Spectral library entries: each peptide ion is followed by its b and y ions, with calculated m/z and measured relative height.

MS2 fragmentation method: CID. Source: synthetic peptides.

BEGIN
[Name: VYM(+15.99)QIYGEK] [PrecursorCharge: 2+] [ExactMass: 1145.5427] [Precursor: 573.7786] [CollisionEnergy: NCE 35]
263.139 (15) b2;
276.155 (3) y2;
333.177 (24) y3;
410.174 (12) b3;
442.713 (37) y7 2+;
496.240 (34) y4;
524.244 (58) y8 2+;
538.233 (7) b4;
609.324 (13) y5;
651.317 (16) b5;
737.383 (41) y6;
814.380 (19) b6;
871.402 (3) b7;
884.418 (100) y7;
1000.444 (12) b8;
1047.482 (7) y8
END

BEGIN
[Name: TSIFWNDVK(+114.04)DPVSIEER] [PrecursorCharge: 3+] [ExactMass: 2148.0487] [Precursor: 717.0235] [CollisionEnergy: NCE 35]
273.648 (1) y4 2+;
302.171 (11) b3;
304.162 (11) y2;
366.698 (1) y6 2+;
415.224 (41) y7 2+;
433.204 (13) y3;
449.239 (12) b4;
472.738 (22) y8 2+;
546.288 (21) y4;
593.807 (55) y9 2+;
603.301 (12) b9 2+;
633.320 (90) y5;
635.319 (15) b5;
643.341 (21) y10 2+;
660.815 (32) b10 2+;
700.854 (15) y11 2+;
709.341 (3) b11 2+;
732.389 (19) y6;
749.362 (7) b6;
757.876 (67) y12 2+;
758.875 (24) b12 2+;
802.391 (9) b13 2+;
829.441 (77) y7;
850.916 (70) y13 2+;
858.933 (3) b14 2+;
864.389 (12) b7;
923.455 (5) b15 2+;
924.450 (100) y14 2+;
944.468 (58) y8;
963.457 (11) b8;
980.992 (47) y15 2+;
987.976 (3) b16 2+;
1024.508 (7) y16 2+;
1186.606 (5) y9;
1205.595 (9) b9;
1285.675 (1) y10;
1320.622 (18) b10
END

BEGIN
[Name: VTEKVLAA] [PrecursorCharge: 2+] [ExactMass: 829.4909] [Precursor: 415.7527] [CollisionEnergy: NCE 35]
161.092 (15) y2;
201.123 (44) b2;
274.176 (4) y3;
315.695 (2) y6 2+;
330.166 (2) b3;
335.710 (4) b6 2+;
366.219 (7) y7 2+;
371.229 (47) b7 2+;
373.245 (4) y4;
458.261 (2) b4;
501.340 (9) y5;
557.329 (7) b5;
630.382 (100) y6;
670.413 (37) b6;
731.430 (21) y7;
741.451 (42) b7
END

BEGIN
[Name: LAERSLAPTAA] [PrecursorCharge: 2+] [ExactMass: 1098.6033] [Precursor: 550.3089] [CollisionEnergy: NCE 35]
359.193 (57) y4;
419.743 (2) b8 2+;
430.230 (16) y5;
458.248 (1) y9 2+;
470.272 (16) b4;
505.785 (69) b10 2+;
670.388 (22) b6;
741.425 (100) b7;
786.447 (1) y8;
915.489 (3) y9;
939.526 (7) b9
END

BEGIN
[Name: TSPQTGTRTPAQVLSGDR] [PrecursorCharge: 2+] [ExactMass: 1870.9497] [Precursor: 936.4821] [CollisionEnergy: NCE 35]
434.199 (5) y4;
547.283 (11) y5;
600.328 (7) y11 2+;
646.352 (9) y6;
663.344 (5) b13 2+;
673.315 (2) b7;
679.363 (7) y13 2+;
729.887 (5) y14 2+;
763.402 (2) b15 2+;
774.410 (5) y7;
793.916 (5) y15 2+;
829.416 (20) b8;
842.442 (32) y16 2+;
845.448 (7) y8;
885.958 (23) y17 2+;
942.500 (32) y9;
1043.548 (34) y10;
1098.554 (7) b11;
1226.612 (9) b12;
1325.681 (14) b13;
1438.765 (9) b14;
1525.797 (2) b15;
1697.845 (100) b17
END

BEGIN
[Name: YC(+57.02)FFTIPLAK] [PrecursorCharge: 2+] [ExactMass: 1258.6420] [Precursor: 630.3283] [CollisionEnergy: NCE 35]
218.150 (1) y2;
324.101 (34) b2;
428.287 (32) y4;
471.170 (14) b3;
541.371 (10) y5;
548.797 (8) y9 2+;
618.238 (7) b4;
642.419 (21) y6;
719.286 (2) b5;
789.487 (39) y7;
832.370 (9) b6;
936.555 (100) y8;
1096.586 (2) y9;
1113.544 (2) b9
END

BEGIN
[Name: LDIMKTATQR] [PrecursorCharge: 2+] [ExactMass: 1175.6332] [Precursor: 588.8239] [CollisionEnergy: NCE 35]
175.119 (1) y1;
229.118 (4) b2;
303.178 (2) y2;
342.202 (23) b3;
352.706 (7) y6 2+;
404.225 (7) y3;
418.226 (8) y7 2+;
473.243 (6) b4;
475.262 (100) y4;
532.282 (19) y9 2+;
576.310 (75) y5;
601.338 (2) b5;
702.385 (8) b6;
704.405 (50) y6;
773.423 (3) b7;
835.445 (30) y7;
874.470 (2) b8;
948.530 (3) y8;
1002.529 (3) b9
END

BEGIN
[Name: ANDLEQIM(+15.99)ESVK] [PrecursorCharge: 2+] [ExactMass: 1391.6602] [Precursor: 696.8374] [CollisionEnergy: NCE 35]
246.181 (3) y2;
301.114 (26) b3;
333.213 (10) y3;
414.198 (16) b4;
425.721 (2) y7 2+;
462.256 (28) y4;
490.242 (4) y8 2+;
543.241 (25) b5;
546.784 (4) y9 2+;
604.297 (8) y10 2+;
609.291 (78) y5;
661.319 (6) y11 2+;
671.299 (18) b6;
722.375 (51) y6;
784.384 (23) b7;
850.434 (88) y7;
931.419 (12) b8;
979.477 (100) y8;
1060.462 (10) b9;
1092.561 (23) y9;
1147.494 (6) b10;
1207.588 (20) y10;
1246.562 (9) b11
END

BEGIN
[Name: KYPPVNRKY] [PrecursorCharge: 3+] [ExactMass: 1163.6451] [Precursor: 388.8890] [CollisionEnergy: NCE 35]
182.081 (5) y1;
233.642 (2) y3 2+;
292.166 (7) b2;
310.176 (2) y2;
428.245 (5) b7 2+;
437.251 (100) y7 2+;
486.271 (2) b4;
492.293 (13) b8 2+;
518.782 (36) y8 2+;
580.320 (8) y4;
776.441 (6) y6
END

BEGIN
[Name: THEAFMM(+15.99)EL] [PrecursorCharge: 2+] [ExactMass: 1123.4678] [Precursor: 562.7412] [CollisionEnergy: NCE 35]
239.114 (3) b2;
261.145 (11) y2;
368.156 (2) b3;
408.180 (22) y3;
432.673 (15) b7 2+;
439.194 (8) b4;
497.194 (100) b8 2+;
539.220 (34) y4;
586.262 (23) b5;
686.289 (5) y5;
717.302 (26) b6;
864.338 (39) b7;
886.369 (2) y7;
993.380 (19) b8
END

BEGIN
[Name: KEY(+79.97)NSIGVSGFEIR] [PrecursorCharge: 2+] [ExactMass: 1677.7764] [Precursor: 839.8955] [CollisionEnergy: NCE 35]
288.203 (14) y2;
417.246 (7) y3;
432.732 (2) y8 2+;
486.215 (7) b8 2+;
501.174 (5) b3;
529.731 (4) b9 2+;
558.242 (2) b10 2+;
564.314 (6) y4;
615.217 (8) b4;
621.336 (25) y5;
631.776 (1) b11 2+;
696.298 (5) b12 2+;
702.249 (6) b5;
708.367 (94) y6;
711.327 (3) y12 2+;
752.840 (3) b13 2+;
775.848 (21) y13 2+;
807.436 (24) y7;
815.333 (31) b6;
864.457 (100) y8;
872.355 (5) b7;
971.423 (40) b8;
977.541 (26) y9;
1058.455 (6) b9;
1064.573 (22) y10;
1115.477 (2) b10;
1178.616 (10) y11;
1262.545 (5) b11;
1391.588 (17) b12;
1421.646 (12) y12;
1504.672 (8) b13;
1550.689 (6) y13
END

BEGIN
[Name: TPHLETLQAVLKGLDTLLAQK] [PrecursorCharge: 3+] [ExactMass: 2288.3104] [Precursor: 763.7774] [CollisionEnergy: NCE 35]
673.424 (50) y6;
749.454 (67) y14 2+;
808.954 (33) b15 2+;
921.041 (100) y17 2+;
958.557 (83) y9;
977.583 (83) y18 2+;
1046.112 (50) y19 2+;
1086.652 (17) y10
END

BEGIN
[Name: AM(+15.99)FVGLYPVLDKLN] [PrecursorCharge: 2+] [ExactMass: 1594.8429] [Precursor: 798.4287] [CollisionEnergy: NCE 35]
246.145 (2) y2;
366.148 (26) b3;
374.240 (19) y3;
465.217 (32) b4;
481.271 (2) y8 2+;
489.267 (31) y4;
522.238 (12) b5;
537.813 (3) y9 2+;
566.324 (7) y10 2+;
602.351 (52) y5;
615.858 (2) y11 2+;
635.322 (64) b6;
675.860 (16) b12 2+;
689.392 (31) y12 2+;
701.419 (10) y6;
732.402 (84) b13 2+;
762.910 (19) y13 2+;
895.438 (4) b8;
961.535 (100) y8;
994.507 (32) b9;
1074.619 (11) y9;
1107.591 (17) b10;
1131.641 (93) y10;
1222.618 (12) b11;
1230.709 (19) y11;
1350.713 (7) b12;
1377.778 (19) y12;
1463.797 (4) b13
END

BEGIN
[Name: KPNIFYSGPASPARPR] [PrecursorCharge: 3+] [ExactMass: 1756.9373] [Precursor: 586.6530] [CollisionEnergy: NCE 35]
226.155 (3) b2;
272.172 (2) y2;
298.685 (3) y5 2+;
342.201 (2) y6 2+;
426.246 (3) y8 2+;
453.282 (2) b4;
454.757 (7) y9 2+;
498.273 (9) y10 2+;
499.310 (1) y4;
502.764 (2) b9 2+;
538.282 (2) b10 2+;
579.804 (13) y11 2+;
596.363 (5) y5;
600.350 (1) b5;
653.339 (26) y12 2+;
683.395 (2) y6;
709.881 (34) y13 2+;
743.894 (2) b14 2+;
763.414 (2) b6;
766.902 (38) y14 2+;
792.420 (1) b15 2+;
815.428 (100) y15 2+;
907.467 (2) b8;
908.506 (1) y9
END